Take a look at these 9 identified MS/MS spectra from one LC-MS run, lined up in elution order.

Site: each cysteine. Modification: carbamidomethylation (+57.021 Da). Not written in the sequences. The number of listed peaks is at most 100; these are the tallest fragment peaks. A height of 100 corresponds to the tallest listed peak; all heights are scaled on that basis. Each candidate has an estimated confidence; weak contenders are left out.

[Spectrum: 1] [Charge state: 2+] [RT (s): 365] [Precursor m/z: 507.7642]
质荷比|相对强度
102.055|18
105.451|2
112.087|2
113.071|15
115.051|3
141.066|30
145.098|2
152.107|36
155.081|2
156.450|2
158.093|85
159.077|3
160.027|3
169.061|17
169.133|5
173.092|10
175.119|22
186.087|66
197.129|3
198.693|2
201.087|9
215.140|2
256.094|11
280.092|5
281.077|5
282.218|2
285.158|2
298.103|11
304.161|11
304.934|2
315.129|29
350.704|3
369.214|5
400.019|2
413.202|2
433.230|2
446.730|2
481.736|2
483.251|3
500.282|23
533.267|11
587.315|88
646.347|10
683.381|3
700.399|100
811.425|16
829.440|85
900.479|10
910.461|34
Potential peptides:
#1 NAELSK[+68.0262]ER: confident, 99%
PTMs: crotonylation on K6
Matched intensity: 74%
Backbone bonds with an ion: 7 of 7
Peak assignments: 175.119: y1, 304.161: y2, 500.282: y3, 587.315: y4, 700.399: y5, 350.704: y5^2, 829.440: y6, 900.479: y7, 186.087: b2, 315.129: b3, 285.158: y4-H2O^2, 811.425: y6-H2O, 169.061: b2-NH3, 298.103: b3-NH3, 158.093: a2, 173.092: internal AE-CO, 201.087: internal AE, 413.202: internal SK[+68.0262]E, 102.055: Imm-E, 112.087: Imm-R-NH3

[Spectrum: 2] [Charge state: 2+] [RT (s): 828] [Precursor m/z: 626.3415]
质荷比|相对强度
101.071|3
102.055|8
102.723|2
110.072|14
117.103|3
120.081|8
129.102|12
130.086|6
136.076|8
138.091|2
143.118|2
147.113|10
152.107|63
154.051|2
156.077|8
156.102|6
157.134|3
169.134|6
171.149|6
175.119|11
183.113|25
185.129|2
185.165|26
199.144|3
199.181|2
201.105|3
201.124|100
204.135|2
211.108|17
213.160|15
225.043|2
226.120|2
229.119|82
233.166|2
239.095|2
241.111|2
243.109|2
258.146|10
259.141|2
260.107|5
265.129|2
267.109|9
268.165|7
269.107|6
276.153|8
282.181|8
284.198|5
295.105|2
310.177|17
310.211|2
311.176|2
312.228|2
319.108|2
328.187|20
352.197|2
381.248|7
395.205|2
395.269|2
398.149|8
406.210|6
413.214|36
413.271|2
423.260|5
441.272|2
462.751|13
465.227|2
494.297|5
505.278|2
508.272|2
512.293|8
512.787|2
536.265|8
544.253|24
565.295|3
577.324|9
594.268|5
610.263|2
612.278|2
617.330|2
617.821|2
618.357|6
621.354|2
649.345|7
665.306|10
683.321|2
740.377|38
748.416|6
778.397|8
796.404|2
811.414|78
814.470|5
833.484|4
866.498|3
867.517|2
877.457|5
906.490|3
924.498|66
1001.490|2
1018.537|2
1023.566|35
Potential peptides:
#1 EVVLAK[+68.0262]MHEK: confident, 99%
PTMs: crotonylation on K6
Matched intensity: 72%
Backbone bonds with an ion: 8 of 9
Peak assignments: 147.113: y1, 276.153: y2, 413.214: y3, 544.253: y4, 740.377: y5, 811.414: y6, 406.210: y6^2, 924.498: y7, 462.751: y7^2, 1023.566: y8, 229.119: b2, 328.187: b3, 441.272: b4, 129.102: y1-H2O, 130.086: y1-NH3, 258.146: y2-H2O, 395.205: y3-H2O, 906.490: y7-H2O, 211.108: b2-H2O, 310.177: b3-H2O, 423.260: b4-H2O, 494.297: b5-H2O, 102.055: a1, 201.124: a2, 157.134: internal LA-CO, 171.149: internal VV-CO, 185.129: internal LA, 185.165: internal VL-CO, 199.144: internal VV, 213.160: internal VL, 241.111: internal MH-CO, 267.109: internal HE, 268.165: internal AK[+68.0262], 269.107: internal MH, 284.198: internal VLA, 312.228: internal VVL, 381.248: internal LAK[+68.0262], 398.149: internal MHE, 465.227: internal K[+68.0262]MH, 512.293: internal LAK[+68.0262]M, 536.265: internal AK[+68.0262]MH, 594.268: internal K[+68.0262]MHE, 110.072: Imm-H

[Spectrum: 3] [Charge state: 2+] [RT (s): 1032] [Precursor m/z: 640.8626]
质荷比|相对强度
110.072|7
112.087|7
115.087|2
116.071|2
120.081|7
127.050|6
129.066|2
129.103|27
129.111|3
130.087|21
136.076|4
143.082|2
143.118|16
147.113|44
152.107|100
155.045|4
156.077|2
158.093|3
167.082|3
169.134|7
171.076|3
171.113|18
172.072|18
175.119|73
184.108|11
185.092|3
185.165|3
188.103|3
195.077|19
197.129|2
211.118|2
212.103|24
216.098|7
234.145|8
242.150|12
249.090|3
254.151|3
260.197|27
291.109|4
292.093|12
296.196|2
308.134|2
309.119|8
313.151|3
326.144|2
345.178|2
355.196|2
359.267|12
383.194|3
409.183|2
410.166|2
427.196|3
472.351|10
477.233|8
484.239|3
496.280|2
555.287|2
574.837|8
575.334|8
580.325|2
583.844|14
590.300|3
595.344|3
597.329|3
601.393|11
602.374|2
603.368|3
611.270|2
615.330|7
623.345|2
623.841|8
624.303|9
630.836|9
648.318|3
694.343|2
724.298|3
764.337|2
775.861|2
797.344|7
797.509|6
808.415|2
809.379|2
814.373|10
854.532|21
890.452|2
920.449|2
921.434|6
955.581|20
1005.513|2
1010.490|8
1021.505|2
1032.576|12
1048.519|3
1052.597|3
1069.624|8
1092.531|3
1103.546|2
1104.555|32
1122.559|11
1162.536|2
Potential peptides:
#1 NPNTGK[+68.0262]EIVIK: confident, 99%
PTMs: crotonylation on K6
Matched intensity: 38%
Backbone bonds with an ion: 10 of 10
Peak assignments: 147.113: y1, 260.197: y2, 359.267: y3, 472.351: y4, 601.393: y5, 797.509: y6, 854.532: y7, 955.581: y8, 1069.624: y9, 583.844: y10^2, 212.103: b2, 326.144: b3, 427.196: b4, 809.379: b7, 129.103: y1-H2O, 130.087: y1-NH3, 1052.597: y9-NH3, 574.837: y10-H2O^2, 575.334: y10-NH3^2, 195.077: b2-NH3, 308.134: b3-H2O, 309.119: b3-NH3, 409.183: b4-H2O, 410.166: b4-NH3, 184.108: a2, 313.151: internal PNT, 355.196: internal TGK[+68.0262], 383.194: internal GK[+68.0262]E, 484.239: internal TGK[+68.0262]E, 496.280: internal GK[+68.0262]EI

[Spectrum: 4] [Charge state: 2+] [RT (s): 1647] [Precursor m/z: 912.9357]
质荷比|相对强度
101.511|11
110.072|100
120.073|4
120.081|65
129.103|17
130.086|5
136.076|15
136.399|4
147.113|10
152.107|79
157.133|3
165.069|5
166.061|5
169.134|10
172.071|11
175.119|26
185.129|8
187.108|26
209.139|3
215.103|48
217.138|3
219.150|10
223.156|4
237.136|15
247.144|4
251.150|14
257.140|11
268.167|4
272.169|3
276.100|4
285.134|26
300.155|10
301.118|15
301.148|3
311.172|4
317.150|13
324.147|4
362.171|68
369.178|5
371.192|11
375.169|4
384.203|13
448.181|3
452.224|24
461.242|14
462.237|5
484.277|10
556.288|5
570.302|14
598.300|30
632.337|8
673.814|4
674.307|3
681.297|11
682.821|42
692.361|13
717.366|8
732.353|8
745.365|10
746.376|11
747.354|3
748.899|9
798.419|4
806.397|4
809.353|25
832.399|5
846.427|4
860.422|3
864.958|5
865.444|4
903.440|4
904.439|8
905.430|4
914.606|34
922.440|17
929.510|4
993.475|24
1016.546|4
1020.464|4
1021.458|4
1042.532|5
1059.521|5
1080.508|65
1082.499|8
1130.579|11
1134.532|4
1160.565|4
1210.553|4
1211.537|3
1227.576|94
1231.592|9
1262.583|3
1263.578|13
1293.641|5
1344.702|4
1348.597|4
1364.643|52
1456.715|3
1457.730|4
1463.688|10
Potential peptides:
#1 DVFVHFSAIQNDNYR: confident, 99%
PTMs: none
Matched intensity: 64%
Backbone bonds with an ion: 11 of 14
Peak assignments: 175.119: y1, 452.224: y3, 681.297: y5, 809.353: y6, 922.440: y7, 993.475: y8, 1080.508: y9, 1227.576: y10, 1364.643: y11, 682.821: y11^2, 1463.688: y12, 732.353: y12^2, 215.103: b2, 362.171: b3, 461.242: b4, 598.300: b5, 745.365: b6, 832.399: b7, 903.440: b8, 1210.553: y10-NH3, 673.814: y11-H2O^2, 674.307: y11-NH3^2, 846.427: y14-H2O^2, 187.108: a2, 570.302: a5, 157.133: internal AI-CO, 185.129: internal AI, 209.139: internal VH-CO, 219.150: internal VF-CO, 237.136: internal VH, 247.144: internal VF, 257.140: internal HF-CO, 285.134: internal HF, 384.203: internal FVH, 110.072: Imm-H, 120.081: Imm-F, 136.076: Imm-Y

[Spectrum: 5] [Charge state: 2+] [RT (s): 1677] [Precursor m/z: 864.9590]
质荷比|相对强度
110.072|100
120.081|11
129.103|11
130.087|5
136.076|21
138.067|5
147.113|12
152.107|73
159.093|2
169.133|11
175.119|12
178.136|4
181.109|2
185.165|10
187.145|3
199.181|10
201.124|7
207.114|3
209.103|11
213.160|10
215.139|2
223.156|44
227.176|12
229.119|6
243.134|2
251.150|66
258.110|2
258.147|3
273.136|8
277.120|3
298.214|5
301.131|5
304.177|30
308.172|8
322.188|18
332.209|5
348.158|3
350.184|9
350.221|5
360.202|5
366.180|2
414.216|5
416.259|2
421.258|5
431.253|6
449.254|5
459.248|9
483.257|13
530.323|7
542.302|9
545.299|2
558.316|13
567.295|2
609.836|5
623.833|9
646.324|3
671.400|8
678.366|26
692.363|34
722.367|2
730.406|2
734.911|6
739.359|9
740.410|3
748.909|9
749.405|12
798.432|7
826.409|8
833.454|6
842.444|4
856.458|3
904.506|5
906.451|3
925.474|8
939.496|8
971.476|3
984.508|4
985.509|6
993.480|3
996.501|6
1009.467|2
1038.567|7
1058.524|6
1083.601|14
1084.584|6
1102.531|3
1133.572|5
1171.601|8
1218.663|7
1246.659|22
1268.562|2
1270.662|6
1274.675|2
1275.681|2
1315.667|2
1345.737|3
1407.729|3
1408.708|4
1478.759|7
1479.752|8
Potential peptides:
#1 HLAHVLSEK[+68.0262]YHLVD: confident, 99%
PTMs: crotonylation on K9
Matched intensity: 60%
Backbone bonds with an ion: 12 of 13
Peak assignments: 483.257: y4, 646.324: y5, 842.444: y6, 971.476: y7, 1058.524: y8, 1171.601: y9, 1270.662: y10, 1407.729: y11, 1478.759: y12, 251.150: b2, 322.188: b3, 459.248: b4, 558.316: b5, 671.400: b6, 1083.601: b9, 542.302: b9^2, 1246.659: b10, 623.833: b10^2, 692.363: b11^2, 748.909: b12^2, 798.432: b13^2, 304.177: b3-H2O, 223.156: a2, 431.253: a4, 530.323: a5, 1218.663: a10, 181.109: internal AH-CO, 185.165: internal VL-CO, 201.124: internal LS, 209.103: internal AH, 213.160: internal VL, 273.136: internal YH-CO, 301.131: internal YH, 308.172: internal AHV, 350.221: internal HVL, 414.216: internal YHL, 421.258: internal LAHV, 110.072: Imm-H, 136.076: Imm-Y, 749.405: b12^2 M+1, 1479.752: y12 M+1

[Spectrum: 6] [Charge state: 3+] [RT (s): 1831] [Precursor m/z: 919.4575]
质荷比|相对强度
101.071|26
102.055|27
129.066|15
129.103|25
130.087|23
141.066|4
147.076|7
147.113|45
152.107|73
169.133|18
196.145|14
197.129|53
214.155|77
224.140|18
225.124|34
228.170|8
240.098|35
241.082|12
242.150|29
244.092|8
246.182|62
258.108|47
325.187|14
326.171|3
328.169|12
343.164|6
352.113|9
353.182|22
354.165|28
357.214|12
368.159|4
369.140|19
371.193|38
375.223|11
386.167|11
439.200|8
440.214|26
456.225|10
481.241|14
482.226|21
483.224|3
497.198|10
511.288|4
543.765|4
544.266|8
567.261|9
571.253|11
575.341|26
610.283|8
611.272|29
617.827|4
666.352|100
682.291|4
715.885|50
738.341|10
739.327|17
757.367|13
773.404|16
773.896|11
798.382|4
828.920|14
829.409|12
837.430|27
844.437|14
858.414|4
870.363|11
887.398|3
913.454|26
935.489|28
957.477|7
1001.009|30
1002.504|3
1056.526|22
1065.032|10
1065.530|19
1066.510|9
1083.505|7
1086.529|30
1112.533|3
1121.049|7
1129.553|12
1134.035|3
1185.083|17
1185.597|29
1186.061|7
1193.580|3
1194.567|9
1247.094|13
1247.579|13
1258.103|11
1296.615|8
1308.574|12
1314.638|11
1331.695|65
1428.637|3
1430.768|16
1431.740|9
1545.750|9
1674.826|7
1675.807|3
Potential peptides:
#1 QLEQEQMK[+68.0262]QDVPSFRPGDTVEVK: confident, 99%
PTMs: crotonylation on K8
Matched intensity: 79%
Backbone bonds with an ion: 17 of 22
Peak assignments: 147.113: y1, 246.182: y2, 375.223: y3, 575.341: y5, 844.437: y8, 617.827: y11^2, 1331.695: y12, 666.352: y12^2, 1430.768: y13, 715.885: y13^2, 773.404: y14^2, 837.430: y15^2, 935.489: y16^2, 1001.009: y17^2, 1065.032: y18^2, 1129.553: y19^2, 1193.580: y20^2, 1258.103: y21^2, 1314.638: y22^2, 242.150: b2, 371.193: b3, 887.398: b7, 1083.505: b8, 129.103: y1-H2O, 130.087: y1-NH3, 228.170: y2-H2O, 357.214: y3-H2O, 828.920: y15-NH3^2, 1056.526: y18-NH3^2, 1121.049: y19-NH3^2, 1185.083: y20-NH3^2, 224.140: b2-H2O, 225.124: b2-NH3, 353.182: b3-H2O, 354.165: b3-NH3, 481.241: b4-H2O, 482.226: b4-NH3, 610.283: b5-H2O, 611.272: b5-NH3, 738.341: b6-H2O, 739.327: b6-NH3, 870.363: b7-NH3, 1308.574: b10-H2O, 1247.094: b21-H2O^2, 1247.579: b21-NH3^2, 1296.615: b22-H2O^2, 101.071: a1, 214.155: a2, 913.454: prec-H2O^3, 169.133: internal VP-CO, 197.129: internal VP, 240.098: internal EQ-H2O, 244.092: internal QD, 258.108: internal EQ, 325.187: internal K[+68.0262]Q, 328.169: internal MK[+68.0262], 343.164: internal QDV, 368.159: internal QEQ-H2O, 386.167: internal QEQ, 440.214: internal K[+68.0262]QD, 456.225: internal QMK[+68.0262], 571.253: internal MK[+68.0262]QD, 102.055: Imm-E, 1065.530: y18^2 M+1

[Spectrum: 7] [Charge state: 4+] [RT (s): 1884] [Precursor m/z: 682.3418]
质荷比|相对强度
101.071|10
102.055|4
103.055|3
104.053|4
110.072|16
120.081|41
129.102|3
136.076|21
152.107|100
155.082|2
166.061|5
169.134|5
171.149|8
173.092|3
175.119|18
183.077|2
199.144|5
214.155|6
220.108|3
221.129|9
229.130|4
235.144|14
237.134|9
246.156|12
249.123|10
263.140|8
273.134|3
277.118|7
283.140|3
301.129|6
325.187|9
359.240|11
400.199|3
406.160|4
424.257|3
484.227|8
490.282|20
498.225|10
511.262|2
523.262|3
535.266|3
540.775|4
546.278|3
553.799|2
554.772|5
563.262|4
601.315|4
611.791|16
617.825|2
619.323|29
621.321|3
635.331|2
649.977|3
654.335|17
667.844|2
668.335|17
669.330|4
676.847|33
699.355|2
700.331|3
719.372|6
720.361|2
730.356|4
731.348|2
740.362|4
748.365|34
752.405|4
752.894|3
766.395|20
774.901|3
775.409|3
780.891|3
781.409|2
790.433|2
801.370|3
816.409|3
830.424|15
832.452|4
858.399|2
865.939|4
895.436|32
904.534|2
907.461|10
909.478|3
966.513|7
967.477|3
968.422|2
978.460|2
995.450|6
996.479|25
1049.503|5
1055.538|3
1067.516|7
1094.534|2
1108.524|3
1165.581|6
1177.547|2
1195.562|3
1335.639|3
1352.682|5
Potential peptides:
#1 VYYHHTGHIGGIK[+68.0262]QATFEEMIAR: confident, 99%
PTMs: crotonylation on K13
Matched intensity: 63%
Backbone bonds with an ion: 20 of 22
Peak assignments: 175.119: y1, 246.156: y2, 359.240: y3, 490.282: y4, 619.323: y5, 748.365: y6, 895.436: y7, 996.479: y8, 1067.516: y9, 1195.562: y10, 752.894: y12^2, 781.409: y13^2, 263.140: b2, 563.262: b4, 700.331: b5, 801.370: b6, 858.399: b7, 995.450: b8, 498.225: b8^2, 1108.524: b9, 554.772: b9^2, 611.791: b11^2, 668.335: b12^2, 766.395: b13^2, 511.262: b13^3, 830.424: b14^2, 865.939: b15^2, 229.130: y2-NH3, 237.134: y4-NH3^2, 601.315: y5-H2O, 730.356: y6-H2O, 731.348: y6-NH3, 978.460: y8-H2O, 1049.503: y9-H2O, 273.134: b4-H2O^2, 907.461: b16-H2O^2, 235.144: a2, 535.266: a4, 155.082: internal AT-H2O, 173.092: internal AT, 221.129: internal TF-CO, 249.123: internal TF, 277.118: internal FE, 301.129: internal YH, 325.187: internal K[+68.0262]Q, 406.160: internal FEE, 424.257: internal GGIK[+68.0262], 101.071: Imm-Q, 102.055: Imm-E, 104.053: Imm-M, 110.072: Imm-H, 120.081: Imm-F, 136.076: Imm-Y

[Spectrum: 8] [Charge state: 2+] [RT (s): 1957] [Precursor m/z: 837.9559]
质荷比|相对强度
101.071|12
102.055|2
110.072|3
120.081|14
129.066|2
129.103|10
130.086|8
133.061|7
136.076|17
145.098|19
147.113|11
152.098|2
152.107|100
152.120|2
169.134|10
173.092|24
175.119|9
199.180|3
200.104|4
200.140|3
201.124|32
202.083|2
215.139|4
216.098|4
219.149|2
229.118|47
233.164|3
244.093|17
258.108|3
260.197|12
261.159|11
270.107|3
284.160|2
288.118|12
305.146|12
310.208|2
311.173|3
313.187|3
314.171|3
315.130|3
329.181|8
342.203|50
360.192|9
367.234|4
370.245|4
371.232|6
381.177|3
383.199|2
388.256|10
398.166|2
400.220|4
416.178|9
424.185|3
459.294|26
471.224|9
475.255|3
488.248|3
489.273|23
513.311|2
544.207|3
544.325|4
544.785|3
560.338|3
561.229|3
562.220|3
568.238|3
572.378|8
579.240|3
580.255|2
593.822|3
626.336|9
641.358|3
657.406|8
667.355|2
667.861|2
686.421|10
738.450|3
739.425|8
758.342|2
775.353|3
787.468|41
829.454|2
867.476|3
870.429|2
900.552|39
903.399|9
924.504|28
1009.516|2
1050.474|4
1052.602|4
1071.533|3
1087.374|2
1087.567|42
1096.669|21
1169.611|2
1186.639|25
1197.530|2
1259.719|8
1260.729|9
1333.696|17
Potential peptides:
#1 TADQYK[+68.0262]ITNIAQLK: confident, 99%
PTMs: crotonylation on K6
Matched intensity: 35%
Backbone bonds with an ion: 12 of 13
Peak assignments: 147.113: y1, 260.197: y2, 388.256: y3, 459.294: y4, 572.378: y5, 686.421: y6, 787.468: y7, 900.552: y8, 1096.669: y9, 173.092: b2, 288.118: b3, 416.178: b4, 579.240: b5, 129.103: y1-H2O, 130.086: y1-NH3, 370.245: y3-H2O, 371.232: y3-NH3, 270.107: b3-H2O, 398.166: b4-H2O, 561.229: b5-H2O, 562.220: b5-NH3, 758.342: b6-NH3, 870.429: b7-H2O, 145.098: a2, 311.173: internal ITN-H2O, 313.187: internal IAQ, 315.130: internal ADQ, 329.181: internal ITN, 400.220: internal TNIA, 488.248: internal QYK[+68.0262], 101.071: Imm-Q, 136.076: Imm-Y

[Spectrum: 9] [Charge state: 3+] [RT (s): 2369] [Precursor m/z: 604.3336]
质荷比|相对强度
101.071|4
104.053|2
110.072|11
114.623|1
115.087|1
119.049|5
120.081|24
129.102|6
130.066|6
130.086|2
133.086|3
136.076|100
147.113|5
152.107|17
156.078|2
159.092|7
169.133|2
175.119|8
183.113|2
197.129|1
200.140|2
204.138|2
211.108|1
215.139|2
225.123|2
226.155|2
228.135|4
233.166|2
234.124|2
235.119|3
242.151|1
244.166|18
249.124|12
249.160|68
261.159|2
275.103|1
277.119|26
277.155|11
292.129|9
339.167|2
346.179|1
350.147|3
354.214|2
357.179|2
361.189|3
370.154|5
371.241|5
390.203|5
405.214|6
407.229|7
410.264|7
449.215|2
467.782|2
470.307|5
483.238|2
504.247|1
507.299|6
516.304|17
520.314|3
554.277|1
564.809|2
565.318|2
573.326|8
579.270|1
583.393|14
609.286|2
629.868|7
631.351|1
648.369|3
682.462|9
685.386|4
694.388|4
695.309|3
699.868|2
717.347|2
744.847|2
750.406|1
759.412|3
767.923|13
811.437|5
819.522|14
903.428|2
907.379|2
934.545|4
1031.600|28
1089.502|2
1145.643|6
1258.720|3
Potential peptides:
#1 YIFELNPDHVLVK[+68.0262]R: confident, 99%
PTMs: crotonylation on K13
Matched intensity: 73%
Backbone bonds with an ion: 12 of 13
Peak assignments: 175.119: y1, 371.241: y2, 470.307: y3, 583.393: y4, 682.462: y5, 819.522: y6, 410.264: y6^2, 934.545: y7, 467.782: y7^2, 1031.600: y8, 516.304: y8^2, 1145.643: y9, 573.326: y9^2, 1258.720: y10, 629.868: y10^2, 694.388: y11^2, 767.923: y12^2, 277.155: b2, 354.214: y2-NH3, 507.299: y8-H2O^2, 564.809: y9-NH3^2, 685.386: y11-H2O^2, 759.412: y12-NH3^2, 249.160: a2, 200.140: internal LN-CO, 228.135: internal LN, 233.166: internal IF-CO, 249.124: internal FE-CO, 261.159: internal IF, 277.119: internal FE, 339.167: internal ELN-H2O, 350.147: internal PDH, 357.179: internal ELN, 390.203: internal IFE, 449.215: internal PDHV, 504.247: internal FELN, 110.072: Imm-H, 120.081: Imm-F, 136.076: Imm-Y

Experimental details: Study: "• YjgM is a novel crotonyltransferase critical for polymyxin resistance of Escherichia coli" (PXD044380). Sampled organism(s): Escherichia coli. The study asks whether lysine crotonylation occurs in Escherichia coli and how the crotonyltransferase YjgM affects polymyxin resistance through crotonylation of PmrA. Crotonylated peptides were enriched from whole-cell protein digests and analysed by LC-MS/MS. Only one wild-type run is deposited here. Recorded for this sample: material: whole-cell protein; genotype: wild type; extract: crotonyl-lysine peptide enrichment. Enzyme: trypsin. Tandem mass spectra were obtained on Q Exactive by means of HCD fragmentation.